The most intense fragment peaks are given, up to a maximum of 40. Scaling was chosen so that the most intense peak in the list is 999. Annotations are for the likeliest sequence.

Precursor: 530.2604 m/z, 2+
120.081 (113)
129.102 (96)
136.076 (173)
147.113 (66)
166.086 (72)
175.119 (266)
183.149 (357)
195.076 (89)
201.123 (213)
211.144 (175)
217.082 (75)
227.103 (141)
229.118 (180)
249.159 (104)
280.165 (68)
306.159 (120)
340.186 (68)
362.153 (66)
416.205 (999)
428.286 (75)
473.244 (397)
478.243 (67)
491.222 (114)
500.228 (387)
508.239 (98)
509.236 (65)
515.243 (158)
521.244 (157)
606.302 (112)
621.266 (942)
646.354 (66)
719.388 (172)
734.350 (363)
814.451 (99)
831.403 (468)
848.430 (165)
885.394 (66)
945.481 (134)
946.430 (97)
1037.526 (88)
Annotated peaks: {"175.119": "y(1)", "306.159": "y(2)", "621.266": "y(5)", "734.350": "y(6)", "831.403": "y(7)", "416.205": "y(7)(2+)", "946.430": "y(8)", "229.118": "b(2)", "885.394": "b(8)", "201.123": "a(2)", "183.149": "internal PL-CO", "211.144": "internal PL"}
Sequence: LS(fo)PLGEEMR
Probability correct: 0.85
Close rivals: another sequence or form (confidence 0.15)
Modified residues: formylation on S2; Theoretical neutral mass: 1058.5066 Da; Error: -0.4 ppm; Intensity explained: 55%; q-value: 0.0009; Organism: Homo sapiens; Observed mass: 1058.506 Da

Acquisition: The biological source of the sample is Homo sapiens. Conditions of this sample: material: laser-microdissected glomeruli from FFPE kidney allograft biopsy. The proteins had been digested by trypsin. The experiment used Orbitrap Fusion Lumos as its mass spectrometer.